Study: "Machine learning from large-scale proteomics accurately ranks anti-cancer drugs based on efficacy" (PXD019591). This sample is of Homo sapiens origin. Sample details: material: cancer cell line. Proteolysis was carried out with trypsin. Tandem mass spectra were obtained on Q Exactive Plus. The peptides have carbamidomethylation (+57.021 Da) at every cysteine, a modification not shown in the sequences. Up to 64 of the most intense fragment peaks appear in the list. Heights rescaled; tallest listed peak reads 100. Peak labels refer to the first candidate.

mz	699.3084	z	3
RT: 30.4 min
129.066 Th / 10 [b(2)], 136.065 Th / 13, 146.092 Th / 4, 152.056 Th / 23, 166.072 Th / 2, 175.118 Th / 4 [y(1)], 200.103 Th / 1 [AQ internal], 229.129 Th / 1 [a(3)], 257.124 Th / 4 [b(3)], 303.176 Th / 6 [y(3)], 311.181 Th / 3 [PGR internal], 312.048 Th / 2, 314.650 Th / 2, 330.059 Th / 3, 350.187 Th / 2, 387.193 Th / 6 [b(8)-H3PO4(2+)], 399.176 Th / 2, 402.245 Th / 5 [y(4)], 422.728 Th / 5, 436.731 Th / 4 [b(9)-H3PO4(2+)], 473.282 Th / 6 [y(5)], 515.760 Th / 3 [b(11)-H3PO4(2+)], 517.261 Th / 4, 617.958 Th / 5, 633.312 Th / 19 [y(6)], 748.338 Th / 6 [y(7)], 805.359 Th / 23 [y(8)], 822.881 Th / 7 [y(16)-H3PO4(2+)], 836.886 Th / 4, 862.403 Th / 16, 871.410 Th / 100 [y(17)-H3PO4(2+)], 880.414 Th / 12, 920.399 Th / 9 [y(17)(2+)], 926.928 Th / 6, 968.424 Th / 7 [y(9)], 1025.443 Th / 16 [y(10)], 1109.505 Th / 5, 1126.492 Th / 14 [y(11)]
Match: GAQPGRHS(+79.97)VTGYGDCAVGAR (99%)
Formula: C82H131N30O31PS | Theoretical neutral mass: 2094.9055 Da | Precursor error: -1.0 ppm | Bond coverage: 12 of 19 | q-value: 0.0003 | Protein: LIM domain-containing protein ajuba (AJUBA, Q96IF1) | Location: 256-275 | Neutral mass: 2094.903 Da | Order not fixed by the main ion series: G1-A2, P4-V9, G18-A19